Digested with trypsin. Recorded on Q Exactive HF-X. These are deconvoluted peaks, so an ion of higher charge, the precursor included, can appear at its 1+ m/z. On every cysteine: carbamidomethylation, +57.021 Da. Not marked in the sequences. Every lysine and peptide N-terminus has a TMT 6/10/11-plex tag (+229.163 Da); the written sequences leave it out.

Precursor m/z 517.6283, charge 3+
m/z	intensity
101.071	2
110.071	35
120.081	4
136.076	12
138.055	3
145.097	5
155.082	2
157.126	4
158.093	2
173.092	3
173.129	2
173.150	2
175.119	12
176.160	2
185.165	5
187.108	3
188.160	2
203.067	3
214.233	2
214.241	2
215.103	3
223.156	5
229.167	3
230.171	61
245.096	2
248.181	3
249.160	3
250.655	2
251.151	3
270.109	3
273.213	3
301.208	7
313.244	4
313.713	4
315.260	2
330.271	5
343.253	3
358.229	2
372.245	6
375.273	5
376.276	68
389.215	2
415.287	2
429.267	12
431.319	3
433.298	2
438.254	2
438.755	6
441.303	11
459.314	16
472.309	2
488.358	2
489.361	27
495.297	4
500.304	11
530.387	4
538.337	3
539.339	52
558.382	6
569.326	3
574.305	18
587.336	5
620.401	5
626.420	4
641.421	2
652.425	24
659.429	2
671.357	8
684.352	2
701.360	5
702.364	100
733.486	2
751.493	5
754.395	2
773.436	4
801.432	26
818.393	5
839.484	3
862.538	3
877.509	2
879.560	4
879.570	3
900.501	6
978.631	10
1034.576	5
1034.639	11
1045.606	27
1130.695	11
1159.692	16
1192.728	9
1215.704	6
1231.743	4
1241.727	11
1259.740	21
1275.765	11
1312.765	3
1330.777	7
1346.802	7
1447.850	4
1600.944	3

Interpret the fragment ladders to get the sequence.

Precursor: m/z 517.6283; charge: 3+; neutral mass: 1549.863 Da.

Stepping through the y ions from the C-terminus, beginning from water plus a proton (19.018):
y1 376.276: +357.258 = K(+229.16)
y2 489.361: +113.085 = L/I
y3 620.401: +131.040 = M
y4 733.486: +113.085 = L/I
From the last y ion to the intact peptide (MH+): 817.38 = residues not identified by this step

With a proton (1.007) as the starting point, the b ladder from the N-terminus reads:
b1 358.229: +357.222 = Q with the terminal +229.16
b3 574.305: +216.076 = perhaps D + T, or E + S (order unknown)
b4 671.357: +97.052 = P
b5 818.393: +147.036 = M(+15.99)

Combined: Q[216.076 Da]PM(+15.99)LMLK. These steps give only the mass of each gap. Any L could be I.

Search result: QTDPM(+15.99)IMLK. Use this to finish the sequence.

216.076 Da is TD, whose residues add up to 216.075.
Whole peptide: calculated 1549.861 Da, measured 1549.863.

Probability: 0.99
Labelled peaks:
* 376.276 = y1
* 230.171 = tag ion
* 489.361 = y2
* 574.305 = b3
* 671.357 = b4
* 818.393 = b5
* 620.401 = y3
* 754.395 = b5-CH4SO
* 733.486 = y4
* 358.229 = b1
* 101.071 = imm Q